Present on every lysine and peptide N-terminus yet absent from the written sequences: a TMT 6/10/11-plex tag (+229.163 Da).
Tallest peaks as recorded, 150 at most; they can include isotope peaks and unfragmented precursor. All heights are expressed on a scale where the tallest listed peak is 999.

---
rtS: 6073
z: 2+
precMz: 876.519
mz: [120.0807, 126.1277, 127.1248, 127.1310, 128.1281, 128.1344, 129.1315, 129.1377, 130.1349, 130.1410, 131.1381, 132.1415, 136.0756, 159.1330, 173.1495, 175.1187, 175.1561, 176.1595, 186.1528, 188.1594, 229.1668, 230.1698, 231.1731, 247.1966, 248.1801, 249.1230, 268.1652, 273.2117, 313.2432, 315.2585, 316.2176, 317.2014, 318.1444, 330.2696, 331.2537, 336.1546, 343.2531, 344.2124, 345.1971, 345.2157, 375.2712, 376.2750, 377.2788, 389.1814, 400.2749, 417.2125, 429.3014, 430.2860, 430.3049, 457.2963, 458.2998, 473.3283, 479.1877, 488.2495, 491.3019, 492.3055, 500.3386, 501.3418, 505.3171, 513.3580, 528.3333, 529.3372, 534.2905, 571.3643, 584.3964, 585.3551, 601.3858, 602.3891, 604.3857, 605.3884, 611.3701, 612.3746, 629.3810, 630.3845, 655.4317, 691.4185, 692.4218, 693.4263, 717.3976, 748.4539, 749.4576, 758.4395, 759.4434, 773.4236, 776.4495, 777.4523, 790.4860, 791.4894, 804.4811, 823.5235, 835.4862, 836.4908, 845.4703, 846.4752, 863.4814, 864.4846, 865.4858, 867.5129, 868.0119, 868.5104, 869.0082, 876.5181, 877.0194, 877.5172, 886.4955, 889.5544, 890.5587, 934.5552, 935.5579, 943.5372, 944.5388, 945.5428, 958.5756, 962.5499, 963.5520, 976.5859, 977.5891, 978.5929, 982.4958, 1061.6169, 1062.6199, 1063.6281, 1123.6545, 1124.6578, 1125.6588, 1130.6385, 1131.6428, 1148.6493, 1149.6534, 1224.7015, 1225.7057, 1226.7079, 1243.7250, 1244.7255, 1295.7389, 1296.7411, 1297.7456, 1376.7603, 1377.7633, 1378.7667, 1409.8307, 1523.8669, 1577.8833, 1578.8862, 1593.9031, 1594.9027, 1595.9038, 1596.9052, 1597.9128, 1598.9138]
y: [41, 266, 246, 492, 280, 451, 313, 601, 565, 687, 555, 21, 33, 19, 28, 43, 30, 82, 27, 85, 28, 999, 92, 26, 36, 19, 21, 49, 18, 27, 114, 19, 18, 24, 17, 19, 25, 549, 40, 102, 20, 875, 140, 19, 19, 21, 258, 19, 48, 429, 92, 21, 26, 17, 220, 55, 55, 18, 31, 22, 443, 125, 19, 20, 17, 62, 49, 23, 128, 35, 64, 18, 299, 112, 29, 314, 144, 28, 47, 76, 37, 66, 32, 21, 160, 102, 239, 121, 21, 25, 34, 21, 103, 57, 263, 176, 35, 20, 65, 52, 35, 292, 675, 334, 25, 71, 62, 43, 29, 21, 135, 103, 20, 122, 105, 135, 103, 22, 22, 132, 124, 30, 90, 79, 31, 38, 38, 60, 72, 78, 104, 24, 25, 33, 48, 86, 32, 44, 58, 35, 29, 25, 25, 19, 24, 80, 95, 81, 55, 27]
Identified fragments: 376.2750 (y1 +K), 491.3019 (y2 +D), 604.3857 (y3 +I), 691.4185 (y4 +S), 790.4860 (y5 +V), 889.5544 (y6 +V), 976.5859 (y7 +S), 1123.6545 (y8 +F), 1224.7015 (y9 +T), 1295.7389 (y10 +A), 344.2124 (b1 +N), 457.2963 (b2 +L), 528.3333 (b3 +A), 629.3810 (b4 +T), 776.4495 (b5 +F), 863.4814 (b6 +S), 962.5499 (b7 +V), 1061.6169 (b8 +V), 1148.6493 (b9 +S), 1376.7603 (b11 +ID), 958.5756 (y7-H2O), 611.3701 (b4-H2O), 758.4395 (b5-H2O), 845.4703 (b6-H2O), 944.5388 (b7-H2O), 1130.6385 (b9-H2O), 1243.7250 (b10-H2O), 316.2176 (a1), 429.3014 (a2), 500.3386 (a3), 601.3858 (a4), 748.4539 (a5), 835.4862 (a6), 934.5552 (a7), 867.5129 (precursor-H2O++), 868.0119 (precursor-NH3++), 876.5181 (precursor++), 249.1230 (int. TF), 318.1444 (int. TFS-H2O), 336.1546 (int. TFS), 120.0807 (immonium F), 230.1698 (tag ion), 126.1277 (tag reporter), 127.1248 (tag reporter), 127.1310 (tag reporter), 128.1281 (tag reporter), 128.1344 (tag reporter), 129.1315 (tag reporter), 129.1377 (tag reporter), 130.1349 (tag reporter), 130.1410 (tag reporter), 131.1381 (tag reporter), 132.1415 (tag reporter isotope), 231.1731 (tag ion isotope), 345.2157 (b1 isotope), 377.2788 (y1 isotope), 430.3049 (a2 isotope), 458.2998 (b2 isotope), 492.3055 (y2 isotope), 501.3418 (a3 isotope), 529.3372 (b3 isotope), 602.3891 (a4 isotope), 605.3884 (y3 isotope), 612.3746 (b4-H2O isotope), 630.3845 (b4 isotope), 692.4218 (y4 isotope), 693.4263 (y4 2nd isotope), 749.4576 (a5 isotope), 759.4434 (b5-H2O isotope), 777.4523 (b5 isotope), 791.4894 (y5 isotope), 836.4908 (a6 isotope), 846.4752 (b6-H2O isotope), 864.4846 (b6 isotope), 865.4858 (b6 2nd isotope), 868.5104 (precursor-NH3++ isotope), 869.0082 (precursor-NH3++ 2nd isotope), 890.5587 (y6 isotope), 935.5579 (a7 isotope), 945.5428 (b7-H2O isotope), 963.5520 (b7 isotope), 977.5891 (y7 isotope), 978.5929 (y7 2nd isotope), 1062.6199 (b8 isotope), 1063.6281 (b8 2nd isotope), 1124.6578 (y8 isotope), 1125.6588 (y8 2nd isotope), 1131.6428 (b9-H2O isotope), 1149.6534 (b9 isotope), 1225.7057 (y9 isotope), 1226.7079 (y9 2nd isotope), 1244.7255 (b10-H2O isotope), 1377.7633 (b11 isotope), 1378.7667 (b11 2nd isotope)
Possible sequences: {"NLATFSVVSIDK": "firm, 99%"}
Modifications: only the fixed ones
Theoretical neutral mass: 1751.0235 Da
Intensity explained: 84%
Bonds covered: 11 of 11
Organism: Drosophila melanogaster
Residues the ladder does not order: none

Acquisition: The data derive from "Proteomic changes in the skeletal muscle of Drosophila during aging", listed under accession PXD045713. Organism of origin: Drosophila melanogaster. The sample: run type: fraction series; strain: w1118; material: thorax (skeletal muscle), male; mixed conditions: age 1 week and 8 weeks; fraction: 7. Proteolytic enzyme: trypsin. The mass spectrometer used was Orbitrap Fusion, with HCD as the fragmentation method.